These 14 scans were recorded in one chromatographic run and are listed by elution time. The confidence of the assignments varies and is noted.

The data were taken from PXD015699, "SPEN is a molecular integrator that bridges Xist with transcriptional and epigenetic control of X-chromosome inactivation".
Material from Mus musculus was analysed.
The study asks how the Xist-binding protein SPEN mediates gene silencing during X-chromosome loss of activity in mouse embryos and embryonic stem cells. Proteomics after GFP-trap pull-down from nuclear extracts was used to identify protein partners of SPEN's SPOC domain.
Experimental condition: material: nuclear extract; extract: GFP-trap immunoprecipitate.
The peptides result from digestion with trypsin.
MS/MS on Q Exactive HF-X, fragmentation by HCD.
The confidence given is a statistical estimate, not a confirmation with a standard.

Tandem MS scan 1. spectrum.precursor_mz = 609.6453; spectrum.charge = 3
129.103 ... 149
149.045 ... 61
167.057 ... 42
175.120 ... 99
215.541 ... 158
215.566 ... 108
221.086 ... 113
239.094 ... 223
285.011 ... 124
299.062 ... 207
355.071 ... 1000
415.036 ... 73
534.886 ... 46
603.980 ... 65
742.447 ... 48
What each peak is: none made
Possible identities: unknown

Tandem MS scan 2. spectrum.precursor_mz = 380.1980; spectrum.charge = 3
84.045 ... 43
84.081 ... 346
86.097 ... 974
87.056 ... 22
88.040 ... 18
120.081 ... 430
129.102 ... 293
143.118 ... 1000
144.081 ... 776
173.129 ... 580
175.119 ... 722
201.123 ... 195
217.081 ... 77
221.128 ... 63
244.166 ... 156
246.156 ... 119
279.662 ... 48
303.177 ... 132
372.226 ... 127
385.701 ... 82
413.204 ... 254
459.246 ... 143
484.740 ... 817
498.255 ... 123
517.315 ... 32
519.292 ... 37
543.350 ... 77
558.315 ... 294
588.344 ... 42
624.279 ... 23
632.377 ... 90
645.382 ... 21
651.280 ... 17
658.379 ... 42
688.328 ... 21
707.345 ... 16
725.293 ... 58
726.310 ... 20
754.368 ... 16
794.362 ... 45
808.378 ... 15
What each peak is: none made
Possible identities: unknown

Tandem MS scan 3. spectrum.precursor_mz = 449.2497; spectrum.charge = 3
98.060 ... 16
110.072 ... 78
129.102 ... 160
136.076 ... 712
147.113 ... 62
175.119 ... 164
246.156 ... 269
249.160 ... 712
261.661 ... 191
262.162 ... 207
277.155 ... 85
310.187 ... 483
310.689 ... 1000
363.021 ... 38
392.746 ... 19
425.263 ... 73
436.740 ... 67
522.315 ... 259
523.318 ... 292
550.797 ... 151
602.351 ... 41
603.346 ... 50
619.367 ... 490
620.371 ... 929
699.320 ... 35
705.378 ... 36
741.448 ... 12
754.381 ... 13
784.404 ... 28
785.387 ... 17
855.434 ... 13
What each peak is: none made
Possible identities: none found

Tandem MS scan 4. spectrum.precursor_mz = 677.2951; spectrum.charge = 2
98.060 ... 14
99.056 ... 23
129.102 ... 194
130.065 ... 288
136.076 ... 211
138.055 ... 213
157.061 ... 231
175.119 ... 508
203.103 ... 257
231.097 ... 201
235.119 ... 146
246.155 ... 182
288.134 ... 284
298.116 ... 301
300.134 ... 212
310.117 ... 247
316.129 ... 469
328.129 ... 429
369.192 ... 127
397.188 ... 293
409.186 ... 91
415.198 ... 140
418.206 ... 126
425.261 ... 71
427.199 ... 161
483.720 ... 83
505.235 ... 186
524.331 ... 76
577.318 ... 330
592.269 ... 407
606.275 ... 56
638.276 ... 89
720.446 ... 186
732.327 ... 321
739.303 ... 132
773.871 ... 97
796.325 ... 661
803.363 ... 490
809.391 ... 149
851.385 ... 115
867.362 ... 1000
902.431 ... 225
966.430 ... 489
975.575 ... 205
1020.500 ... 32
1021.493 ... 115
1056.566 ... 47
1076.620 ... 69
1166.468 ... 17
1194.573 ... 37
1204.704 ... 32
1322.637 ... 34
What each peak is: none made
Possible identities: no reliable match

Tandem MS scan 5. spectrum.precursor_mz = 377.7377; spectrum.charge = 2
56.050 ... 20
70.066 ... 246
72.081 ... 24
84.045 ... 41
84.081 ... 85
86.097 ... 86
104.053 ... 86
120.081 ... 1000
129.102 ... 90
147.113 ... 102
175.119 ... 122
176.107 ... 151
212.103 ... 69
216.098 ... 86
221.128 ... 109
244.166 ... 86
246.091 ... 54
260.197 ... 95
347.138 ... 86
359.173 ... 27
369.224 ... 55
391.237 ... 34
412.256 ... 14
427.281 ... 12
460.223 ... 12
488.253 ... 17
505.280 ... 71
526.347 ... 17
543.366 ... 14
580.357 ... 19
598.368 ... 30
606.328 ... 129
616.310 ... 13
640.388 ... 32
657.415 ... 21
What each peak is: none made
Possible identities: unidentified

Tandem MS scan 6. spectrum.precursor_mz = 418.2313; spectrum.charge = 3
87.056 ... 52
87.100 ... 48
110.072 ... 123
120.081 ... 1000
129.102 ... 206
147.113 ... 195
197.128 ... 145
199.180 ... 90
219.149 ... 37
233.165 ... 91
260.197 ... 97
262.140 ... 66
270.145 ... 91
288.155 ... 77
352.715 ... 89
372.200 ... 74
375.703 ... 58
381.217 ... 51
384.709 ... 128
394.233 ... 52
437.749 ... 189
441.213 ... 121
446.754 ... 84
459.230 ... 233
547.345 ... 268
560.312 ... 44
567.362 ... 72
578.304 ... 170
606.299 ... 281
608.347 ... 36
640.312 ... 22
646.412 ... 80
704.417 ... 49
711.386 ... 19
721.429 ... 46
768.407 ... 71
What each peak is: none made
Possible identities: no reliable match

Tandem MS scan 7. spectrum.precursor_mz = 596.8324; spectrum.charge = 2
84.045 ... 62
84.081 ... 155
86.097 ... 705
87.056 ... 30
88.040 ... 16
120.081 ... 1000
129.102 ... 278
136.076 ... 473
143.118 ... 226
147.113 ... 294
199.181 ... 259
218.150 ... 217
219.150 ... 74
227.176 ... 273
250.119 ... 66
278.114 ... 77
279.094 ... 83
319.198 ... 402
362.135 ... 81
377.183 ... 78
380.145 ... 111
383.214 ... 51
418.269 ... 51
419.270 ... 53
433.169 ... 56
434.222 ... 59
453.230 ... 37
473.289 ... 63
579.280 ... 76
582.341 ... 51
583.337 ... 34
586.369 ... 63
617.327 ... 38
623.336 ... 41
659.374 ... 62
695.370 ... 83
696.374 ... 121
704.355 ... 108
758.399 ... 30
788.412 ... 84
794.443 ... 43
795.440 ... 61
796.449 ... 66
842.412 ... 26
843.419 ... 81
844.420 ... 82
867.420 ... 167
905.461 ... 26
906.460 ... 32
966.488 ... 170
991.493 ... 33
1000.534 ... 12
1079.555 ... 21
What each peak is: 84.045 -> imm E-H2O, 86.097 -> imm L/I, 136.076 -> imm Y, 199.181 -> a2, 227.176 -> b2, 617.327 -> y5, 704.355 -> y6, 867.420 -> y7, 966.488 -> y8, 1000.534 -> b9-H2O
Possible identities:
- ILVYSLEAER (0.85)

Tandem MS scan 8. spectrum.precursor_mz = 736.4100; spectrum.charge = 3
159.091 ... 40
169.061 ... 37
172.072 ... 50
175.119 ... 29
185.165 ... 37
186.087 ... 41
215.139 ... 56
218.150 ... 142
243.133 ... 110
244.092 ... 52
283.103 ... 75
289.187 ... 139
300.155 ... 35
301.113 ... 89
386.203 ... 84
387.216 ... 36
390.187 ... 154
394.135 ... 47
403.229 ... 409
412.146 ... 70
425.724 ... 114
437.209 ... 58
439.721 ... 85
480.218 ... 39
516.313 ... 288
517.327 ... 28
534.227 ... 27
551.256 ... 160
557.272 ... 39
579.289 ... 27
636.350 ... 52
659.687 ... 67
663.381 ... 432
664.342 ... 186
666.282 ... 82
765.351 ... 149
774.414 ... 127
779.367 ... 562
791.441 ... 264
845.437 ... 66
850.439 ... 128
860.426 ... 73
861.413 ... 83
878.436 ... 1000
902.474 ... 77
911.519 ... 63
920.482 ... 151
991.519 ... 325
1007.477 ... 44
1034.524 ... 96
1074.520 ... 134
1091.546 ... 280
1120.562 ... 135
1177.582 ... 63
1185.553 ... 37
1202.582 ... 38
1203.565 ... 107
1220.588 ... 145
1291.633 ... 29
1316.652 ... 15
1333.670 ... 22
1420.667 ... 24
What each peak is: none made
Possible identities: no reliable match

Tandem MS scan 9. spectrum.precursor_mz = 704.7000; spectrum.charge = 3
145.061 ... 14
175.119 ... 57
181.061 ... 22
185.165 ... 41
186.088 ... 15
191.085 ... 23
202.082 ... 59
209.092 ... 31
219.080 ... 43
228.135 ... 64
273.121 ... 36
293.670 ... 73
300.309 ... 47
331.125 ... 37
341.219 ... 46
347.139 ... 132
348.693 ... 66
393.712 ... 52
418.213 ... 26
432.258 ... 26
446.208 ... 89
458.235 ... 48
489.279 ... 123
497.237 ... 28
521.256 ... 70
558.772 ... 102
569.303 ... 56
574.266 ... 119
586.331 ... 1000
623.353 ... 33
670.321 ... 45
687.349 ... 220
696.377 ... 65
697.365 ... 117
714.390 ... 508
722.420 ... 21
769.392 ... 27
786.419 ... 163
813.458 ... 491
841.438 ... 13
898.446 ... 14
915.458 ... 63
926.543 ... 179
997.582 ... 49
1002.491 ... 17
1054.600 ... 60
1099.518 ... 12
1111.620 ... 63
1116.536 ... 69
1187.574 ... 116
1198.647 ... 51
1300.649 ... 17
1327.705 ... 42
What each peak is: none made
Possible identities: unknown

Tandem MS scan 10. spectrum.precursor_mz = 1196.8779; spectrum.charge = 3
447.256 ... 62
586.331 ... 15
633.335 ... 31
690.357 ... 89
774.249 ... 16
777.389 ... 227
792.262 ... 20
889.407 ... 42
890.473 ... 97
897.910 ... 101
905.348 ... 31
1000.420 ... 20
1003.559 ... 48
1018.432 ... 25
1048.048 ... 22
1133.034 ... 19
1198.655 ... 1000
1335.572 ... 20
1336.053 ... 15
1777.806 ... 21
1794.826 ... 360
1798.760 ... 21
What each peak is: none made
Possible identities: no peptide assigned

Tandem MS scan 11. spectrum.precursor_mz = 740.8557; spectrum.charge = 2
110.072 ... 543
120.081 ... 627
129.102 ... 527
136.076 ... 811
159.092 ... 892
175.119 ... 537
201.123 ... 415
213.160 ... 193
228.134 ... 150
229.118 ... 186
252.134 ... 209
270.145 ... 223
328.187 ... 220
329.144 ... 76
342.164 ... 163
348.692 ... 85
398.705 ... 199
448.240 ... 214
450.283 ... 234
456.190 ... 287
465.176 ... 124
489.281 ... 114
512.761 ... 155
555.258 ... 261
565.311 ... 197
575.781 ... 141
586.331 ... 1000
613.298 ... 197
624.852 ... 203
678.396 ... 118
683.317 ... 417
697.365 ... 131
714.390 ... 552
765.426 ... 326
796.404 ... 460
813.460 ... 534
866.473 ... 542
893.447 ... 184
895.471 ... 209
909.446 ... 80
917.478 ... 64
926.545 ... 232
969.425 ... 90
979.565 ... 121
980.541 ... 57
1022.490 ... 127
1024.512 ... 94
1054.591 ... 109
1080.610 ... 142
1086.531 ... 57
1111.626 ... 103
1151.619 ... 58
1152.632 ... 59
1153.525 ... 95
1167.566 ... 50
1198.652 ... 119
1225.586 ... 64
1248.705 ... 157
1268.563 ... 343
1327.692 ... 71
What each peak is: 120.081 -> imm F, 175.119 -> y1, 213.160 -> b2, 328.187 -> b3, 893.447 -> y7, 1022.490 -> y8, 1153.525 -> y9, 1268.563 -> y10
Possible identities:
- VIDMESLQNEFR (0.65)

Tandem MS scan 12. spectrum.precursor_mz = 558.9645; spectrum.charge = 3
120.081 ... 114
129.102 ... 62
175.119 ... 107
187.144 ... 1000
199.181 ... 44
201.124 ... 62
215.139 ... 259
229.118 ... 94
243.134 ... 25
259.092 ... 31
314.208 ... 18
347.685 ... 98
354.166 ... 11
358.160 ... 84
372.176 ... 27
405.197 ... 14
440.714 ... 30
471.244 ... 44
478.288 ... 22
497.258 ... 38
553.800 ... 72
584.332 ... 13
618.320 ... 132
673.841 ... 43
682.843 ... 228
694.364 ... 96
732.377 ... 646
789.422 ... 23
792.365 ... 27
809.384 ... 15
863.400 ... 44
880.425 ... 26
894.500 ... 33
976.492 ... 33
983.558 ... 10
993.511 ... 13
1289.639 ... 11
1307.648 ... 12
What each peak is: none made
Possible identities: no peptide assigned

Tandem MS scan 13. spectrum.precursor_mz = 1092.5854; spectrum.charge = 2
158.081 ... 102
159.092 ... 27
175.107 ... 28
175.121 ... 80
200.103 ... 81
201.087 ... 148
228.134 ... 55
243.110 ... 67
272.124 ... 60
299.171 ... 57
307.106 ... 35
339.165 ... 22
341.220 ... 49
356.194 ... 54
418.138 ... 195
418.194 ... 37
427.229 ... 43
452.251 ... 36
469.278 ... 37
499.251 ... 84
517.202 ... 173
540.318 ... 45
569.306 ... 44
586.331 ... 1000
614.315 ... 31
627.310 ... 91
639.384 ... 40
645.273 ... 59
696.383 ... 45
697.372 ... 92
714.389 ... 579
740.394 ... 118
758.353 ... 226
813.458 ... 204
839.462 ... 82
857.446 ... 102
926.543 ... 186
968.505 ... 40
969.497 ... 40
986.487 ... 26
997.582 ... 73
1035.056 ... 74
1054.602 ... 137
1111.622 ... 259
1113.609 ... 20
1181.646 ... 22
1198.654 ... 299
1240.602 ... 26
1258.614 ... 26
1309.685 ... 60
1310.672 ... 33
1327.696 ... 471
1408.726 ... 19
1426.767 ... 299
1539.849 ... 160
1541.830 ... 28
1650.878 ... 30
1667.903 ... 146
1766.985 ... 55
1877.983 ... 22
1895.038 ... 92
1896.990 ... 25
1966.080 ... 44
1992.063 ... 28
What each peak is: none made
Possible identities: not identified

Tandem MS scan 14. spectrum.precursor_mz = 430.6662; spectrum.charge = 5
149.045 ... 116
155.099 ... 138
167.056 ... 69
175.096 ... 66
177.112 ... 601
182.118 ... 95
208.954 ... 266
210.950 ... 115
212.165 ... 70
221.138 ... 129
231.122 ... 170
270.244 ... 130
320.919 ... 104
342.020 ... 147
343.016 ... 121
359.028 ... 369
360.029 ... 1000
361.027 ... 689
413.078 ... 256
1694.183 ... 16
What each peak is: none made
Possible identities: unidentified